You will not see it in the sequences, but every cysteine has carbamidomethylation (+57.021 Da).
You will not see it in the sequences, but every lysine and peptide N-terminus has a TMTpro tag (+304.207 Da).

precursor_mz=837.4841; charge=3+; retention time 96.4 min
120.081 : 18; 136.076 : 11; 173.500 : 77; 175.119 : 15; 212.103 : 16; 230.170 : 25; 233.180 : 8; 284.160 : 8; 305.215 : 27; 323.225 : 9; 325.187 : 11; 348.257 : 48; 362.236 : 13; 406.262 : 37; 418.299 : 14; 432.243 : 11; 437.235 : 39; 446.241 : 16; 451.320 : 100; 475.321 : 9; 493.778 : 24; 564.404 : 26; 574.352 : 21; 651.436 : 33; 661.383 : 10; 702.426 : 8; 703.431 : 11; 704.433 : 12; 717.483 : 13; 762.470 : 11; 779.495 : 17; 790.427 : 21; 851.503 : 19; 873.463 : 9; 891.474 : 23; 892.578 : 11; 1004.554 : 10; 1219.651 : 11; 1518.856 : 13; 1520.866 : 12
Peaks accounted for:
mz,ion
451.320,y1
406.262,b1
651.436,y3
305.215,whole tag
564.404,y2
891.474,b6
790.427,b5
574.352,b3
779.495,y4
1219.651,b9
762.470,y4-NH3
892.578,y5
1004.554,b7
661.383,b4
873.463,b6-H2O
475.321,a2
Match: TPASETLSQLGQTLQSLK (secure)
Modifications: only the fixed ones
Chemical formula: C97[13C]14H190N24[15N]4O36
Calculated mass: 2509.4249 Da
Matched intensity: 45%
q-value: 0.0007
Observed mass: 2509.430 Da
Residues whose order the peaks leave open: P2-A3, S8-Q9, L10-T13

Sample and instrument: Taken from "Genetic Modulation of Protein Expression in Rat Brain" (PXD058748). Organism of origin: Rattus norvegicus. Recorded for this sample: material: whole brain. Proteolysis was carried out with trypsin. The instrument in this experiment was Orbitrap Fusion; ions were fragmented by HCD.